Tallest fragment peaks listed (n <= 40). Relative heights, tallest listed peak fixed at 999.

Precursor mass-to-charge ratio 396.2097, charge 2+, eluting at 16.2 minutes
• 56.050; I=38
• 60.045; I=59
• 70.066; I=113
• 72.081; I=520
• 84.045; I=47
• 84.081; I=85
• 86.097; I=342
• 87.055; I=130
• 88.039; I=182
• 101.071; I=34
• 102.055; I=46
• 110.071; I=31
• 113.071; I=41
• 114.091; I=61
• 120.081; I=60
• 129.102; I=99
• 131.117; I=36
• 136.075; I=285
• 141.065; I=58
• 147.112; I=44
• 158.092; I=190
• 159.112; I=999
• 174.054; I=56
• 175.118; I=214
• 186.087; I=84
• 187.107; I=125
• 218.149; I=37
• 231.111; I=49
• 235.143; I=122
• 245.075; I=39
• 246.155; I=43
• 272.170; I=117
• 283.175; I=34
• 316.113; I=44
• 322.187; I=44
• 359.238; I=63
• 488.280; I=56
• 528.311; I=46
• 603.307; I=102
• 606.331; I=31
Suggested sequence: NAGQVFR (prob. 0.90)
Modified residues: none
Formula: C34H54N12O10
Monoisotopic mass: 790.4086 Da
Share of listed intensity explained: 28%
Bonds covered: 3 of 6
From protein: Synaptojanin-1 (SYNJ1, O43426)
Neutral mass: 790.405 Da
Identified fragments: immonium V 72.081, immonium Q-NH3 84.045, a1 87.055, immonium Q 101.071, immonium F 120.081, a2 158.092, y1 175.118, b2 186.087, y2 322.187, y5 606.331

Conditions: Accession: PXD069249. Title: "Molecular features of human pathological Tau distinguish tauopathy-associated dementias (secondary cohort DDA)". This sample is of Homo sapiens origin. Pathological Tau was isolated from post-mortem brain tissue of people with different tauopathies to find disease-specific molecular features. This subset compares progressive supranuclear palsy, corticobasal degeneration and Pick's disease in one brain region (Brodmann area 39). Sample details: material: brain tissue, Brodmann area 39; extract: sarkosyl-insoluble fraction; clinical group: progressive supranuclear palsy. Digestion of the proteins employed trypsin. Instrument = Q Exactive HF; fragmentation = HCD.